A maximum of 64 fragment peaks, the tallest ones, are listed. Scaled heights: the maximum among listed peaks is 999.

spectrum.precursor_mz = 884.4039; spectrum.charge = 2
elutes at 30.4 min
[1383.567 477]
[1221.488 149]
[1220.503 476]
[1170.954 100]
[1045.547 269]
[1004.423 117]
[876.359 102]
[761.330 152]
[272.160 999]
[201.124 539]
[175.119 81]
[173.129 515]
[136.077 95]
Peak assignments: imm(Y) at 136.08 | a2 at 173.13 | y1 at 175.12 | b2 at 201.12 | b3 at 272.16 | y6 at 761.33 | y7 at 876.36 | y8 at 1004.42 | y10 at 1220.50 | y11 at 1383.57
Likeliest peptide: TVAIYSEQDTGQM(diox)HR (85%)
Mods: dioxidation on M13; Molecular formula: C72H114N22O28S; Mass error: +2.2 ppm; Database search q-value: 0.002; Observed mass: 1766.793 Da; Stretches of unproven order: T1-V2, S6-E7, T10-H14

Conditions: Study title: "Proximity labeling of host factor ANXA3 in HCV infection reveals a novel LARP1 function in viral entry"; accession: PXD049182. The protein sample was treated with trypsin for digestion. Fragment spectra were generated by HCD and measured on Q Exactive.